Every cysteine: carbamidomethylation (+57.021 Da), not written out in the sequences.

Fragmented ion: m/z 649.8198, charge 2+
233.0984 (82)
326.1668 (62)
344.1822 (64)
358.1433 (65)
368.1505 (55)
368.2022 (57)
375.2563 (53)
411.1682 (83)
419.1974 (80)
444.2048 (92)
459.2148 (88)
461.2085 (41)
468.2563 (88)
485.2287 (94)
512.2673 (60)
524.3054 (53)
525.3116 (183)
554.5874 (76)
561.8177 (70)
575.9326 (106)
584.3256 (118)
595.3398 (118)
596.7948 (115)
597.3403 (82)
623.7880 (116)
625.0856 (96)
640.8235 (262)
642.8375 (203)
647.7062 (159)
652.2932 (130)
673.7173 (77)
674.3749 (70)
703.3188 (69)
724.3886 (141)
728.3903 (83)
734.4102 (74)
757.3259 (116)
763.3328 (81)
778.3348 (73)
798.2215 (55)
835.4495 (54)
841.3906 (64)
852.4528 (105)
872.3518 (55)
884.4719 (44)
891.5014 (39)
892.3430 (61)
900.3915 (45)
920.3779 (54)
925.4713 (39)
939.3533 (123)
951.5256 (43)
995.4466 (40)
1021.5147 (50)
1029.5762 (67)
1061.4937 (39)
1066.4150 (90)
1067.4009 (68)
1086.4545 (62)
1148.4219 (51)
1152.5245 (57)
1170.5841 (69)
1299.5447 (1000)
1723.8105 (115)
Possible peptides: {"EMSVQEAYK[hydroxyisobutyryl]K": "moderate, 70%"}
Neutral mass: 1297.625 Da
Fragment assignments: 233.10 = a2; 524.31 = y3; 595.34 = y4; 640.82 = parent-H2O²⁺; 724.39 = y5; 757.33 = b7-H2O; 852.45 = y6; 920.38 = b8-H2O; 951.53 = y7; 1021.51 = y8-NH3; 1152.52 = b9

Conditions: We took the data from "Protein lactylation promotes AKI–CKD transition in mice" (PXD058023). Sample species: Mus musculus. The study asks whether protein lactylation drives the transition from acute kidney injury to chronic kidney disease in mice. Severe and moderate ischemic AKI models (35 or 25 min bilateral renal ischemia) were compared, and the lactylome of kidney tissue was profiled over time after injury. Sample conditions: material: kidney. Digest: trypsin. Analysis was carried out on timsTOF Pro. The software merged each recognised isotope cluster into one peak at charge 1.